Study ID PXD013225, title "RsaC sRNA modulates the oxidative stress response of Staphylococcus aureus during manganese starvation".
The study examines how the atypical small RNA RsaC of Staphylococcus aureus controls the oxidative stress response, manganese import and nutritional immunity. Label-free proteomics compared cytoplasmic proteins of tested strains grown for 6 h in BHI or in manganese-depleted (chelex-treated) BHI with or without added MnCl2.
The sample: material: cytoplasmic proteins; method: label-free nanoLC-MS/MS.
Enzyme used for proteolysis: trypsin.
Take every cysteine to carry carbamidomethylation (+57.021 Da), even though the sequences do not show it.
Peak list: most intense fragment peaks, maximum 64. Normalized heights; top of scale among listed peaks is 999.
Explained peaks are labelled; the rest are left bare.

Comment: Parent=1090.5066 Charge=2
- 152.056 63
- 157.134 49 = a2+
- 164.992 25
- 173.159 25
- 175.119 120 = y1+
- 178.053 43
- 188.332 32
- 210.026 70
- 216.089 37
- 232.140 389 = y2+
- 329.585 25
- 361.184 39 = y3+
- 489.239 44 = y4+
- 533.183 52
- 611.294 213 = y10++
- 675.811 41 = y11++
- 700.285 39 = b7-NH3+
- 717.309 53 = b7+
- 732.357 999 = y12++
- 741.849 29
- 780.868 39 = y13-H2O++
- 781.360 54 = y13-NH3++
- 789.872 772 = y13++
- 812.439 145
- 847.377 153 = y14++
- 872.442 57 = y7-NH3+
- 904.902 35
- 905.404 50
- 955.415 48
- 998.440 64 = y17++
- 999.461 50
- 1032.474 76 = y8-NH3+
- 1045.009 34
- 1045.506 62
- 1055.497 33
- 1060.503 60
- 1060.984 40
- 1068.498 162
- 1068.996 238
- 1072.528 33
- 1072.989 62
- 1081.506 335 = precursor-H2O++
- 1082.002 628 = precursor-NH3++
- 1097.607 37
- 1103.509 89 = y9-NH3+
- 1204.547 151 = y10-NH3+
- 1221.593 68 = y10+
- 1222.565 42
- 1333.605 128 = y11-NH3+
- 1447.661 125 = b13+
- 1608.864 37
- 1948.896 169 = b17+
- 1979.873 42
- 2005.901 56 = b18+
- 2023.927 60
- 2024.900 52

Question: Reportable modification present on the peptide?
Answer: No, there is none to report.

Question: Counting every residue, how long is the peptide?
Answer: 19 residues long.

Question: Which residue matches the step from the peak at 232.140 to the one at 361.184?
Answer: The match is glutamate (E): gap 129.044, residue mass 129.043.

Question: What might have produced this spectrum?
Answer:
* ALSTNDDIETACRPFQEGR 99%